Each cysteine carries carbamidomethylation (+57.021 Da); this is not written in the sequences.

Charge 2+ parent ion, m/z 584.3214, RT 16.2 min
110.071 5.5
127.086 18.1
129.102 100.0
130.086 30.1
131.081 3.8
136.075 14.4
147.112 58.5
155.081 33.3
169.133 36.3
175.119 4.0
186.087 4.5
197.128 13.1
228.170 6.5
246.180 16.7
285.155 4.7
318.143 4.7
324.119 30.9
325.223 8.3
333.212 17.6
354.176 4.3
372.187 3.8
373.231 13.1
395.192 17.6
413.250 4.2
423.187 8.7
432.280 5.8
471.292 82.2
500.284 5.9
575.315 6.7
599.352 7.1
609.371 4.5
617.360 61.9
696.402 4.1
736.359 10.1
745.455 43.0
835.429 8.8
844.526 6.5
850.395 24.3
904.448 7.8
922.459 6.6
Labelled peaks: 147.112: y1; 246.180: y2; 333.212: y3; 432.280: y4; 617.360: y6; 745.455: y7; 373.231: y7^2; 844.526: y8; 471.292: y9^2; 324.119: b3; 423.187: b4; 736.359: b7; 835.429: b8; 922.459: b9; 129.102: y1-H2O; 130.086: y1-NH3; 228.170: y2-H2O; 599.352: y6-H2O; 904.448: b9-H2O; 395.192: a4; 575.315: p-H2O^2; 169.133: int. PV-CO; 186.087: int. GQ; 197.128: int. PV; 285.155: int. GQV; 325.223: int. PVK; 372.187: int. GQVS; 413.250: int. VKGQ; 609.371: int. PVKGQV
Candidate: (pyro)-QDPVKGQVSVK [0.99]
Mods: cyclisation to pyroglutamate on the N-terminus
Formula: C51H86N14O17
Calculated monoisotopic mass: 1166.6295 Da
Error: -1.1 ppm
Bonds covered: 8 of 10
Measured neutral mass: 1166.628 Da

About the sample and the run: Source species: Homo sapiens. Peptide fragmentation: HCD.